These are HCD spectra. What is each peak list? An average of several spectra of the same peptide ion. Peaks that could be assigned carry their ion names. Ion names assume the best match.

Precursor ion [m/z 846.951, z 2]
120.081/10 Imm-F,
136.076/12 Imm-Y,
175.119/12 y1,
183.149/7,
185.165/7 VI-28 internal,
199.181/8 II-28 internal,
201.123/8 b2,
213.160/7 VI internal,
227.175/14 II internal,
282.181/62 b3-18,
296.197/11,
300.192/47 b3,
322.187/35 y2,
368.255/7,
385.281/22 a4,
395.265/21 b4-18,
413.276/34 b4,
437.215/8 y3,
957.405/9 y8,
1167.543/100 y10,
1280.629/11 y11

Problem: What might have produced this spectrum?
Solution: LSVIIPLYNAGDDFR (prob. 99%)

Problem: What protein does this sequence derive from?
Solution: Uncharacterized glycosyltransferase YibD (yibD, P11290), residues 8 to 22.

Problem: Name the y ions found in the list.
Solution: y1, y2, y3, y8, y10 and y11.

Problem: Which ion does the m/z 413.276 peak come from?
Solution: The identity of the m/z 413.276 peak is b4: the first 4 residues (LSVI), charge 1+.

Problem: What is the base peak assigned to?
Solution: The annotation at m/z 1167.543 is y10, which stands for the last 10 residues (PLYNAGDDFR), charge 1+.